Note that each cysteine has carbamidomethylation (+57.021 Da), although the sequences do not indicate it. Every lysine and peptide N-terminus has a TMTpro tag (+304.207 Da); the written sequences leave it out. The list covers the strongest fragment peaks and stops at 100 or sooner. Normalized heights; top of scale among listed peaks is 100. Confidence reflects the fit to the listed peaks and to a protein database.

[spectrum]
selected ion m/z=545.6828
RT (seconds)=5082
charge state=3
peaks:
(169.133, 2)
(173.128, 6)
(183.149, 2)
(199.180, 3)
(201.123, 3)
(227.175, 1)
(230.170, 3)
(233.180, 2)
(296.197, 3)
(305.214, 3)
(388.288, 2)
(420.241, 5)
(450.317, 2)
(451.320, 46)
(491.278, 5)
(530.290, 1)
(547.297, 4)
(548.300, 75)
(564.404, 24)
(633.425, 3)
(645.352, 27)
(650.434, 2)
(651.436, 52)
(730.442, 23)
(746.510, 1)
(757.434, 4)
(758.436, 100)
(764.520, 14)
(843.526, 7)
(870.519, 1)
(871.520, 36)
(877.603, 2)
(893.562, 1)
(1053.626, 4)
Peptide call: DAGPLLISLK (99%)
Formula: C63[13C]14H133N13[15N]4O20
Calculated monoisotopic mass: 1634.0264 Da
Precursor error: +0.1 ppm
Cleavages seen: 9 of 9
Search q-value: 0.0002
From protein: Coronin-1A (Coro1a, Q91ZN1)
Residues: 384-393
Organism: Rattus norvegicus
Stretches of unproven order: none
Fragment annotation:
  173.128 int. IS-CO
  199.180 int. LL-CO
  201.123 int. IS
  227.175 int. LL
  305.214 intact tag
  420.241 b_1+
  451.320 y_1+
  491.278 b_2+
  530.290 b_3-H2O+
  548.300 b_3+
  564.404 y_2+
  633.425 y_3-H2O+
  645.352 b_4+
  651.436 y_3+
  730.442 a_5+
  746.510 y_4-H2O+
  758.436 b_5+
  764.520 y_4+
  843.526 a_6+
  871.520 b_6+
  877.603 y_5+
  1053.626 b_8-H2O+

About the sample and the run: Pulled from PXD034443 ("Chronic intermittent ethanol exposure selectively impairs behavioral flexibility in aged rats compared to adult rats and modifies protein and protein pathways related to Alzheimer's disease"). Taxon: Rattus norvegicus. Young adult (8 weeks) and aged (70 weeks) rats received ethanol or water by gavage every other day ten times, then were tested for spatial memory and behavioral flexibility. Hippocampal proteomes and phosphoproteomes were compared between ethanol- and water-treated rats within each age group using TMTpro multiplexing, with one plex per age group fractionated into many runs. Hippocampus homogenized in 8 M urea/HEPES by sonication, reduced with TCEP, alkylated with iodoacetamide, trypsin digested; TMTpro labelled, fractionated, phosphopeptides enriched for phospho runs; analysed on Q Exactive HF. Experimental condition: material: hippocampus; time: aged (70 weeks old at start); tmt mix: ethanol gavage and water gavage rats; fraction: 14. The peptides result from digestion with trypsin. These spectra were measured on Q Exactive HF.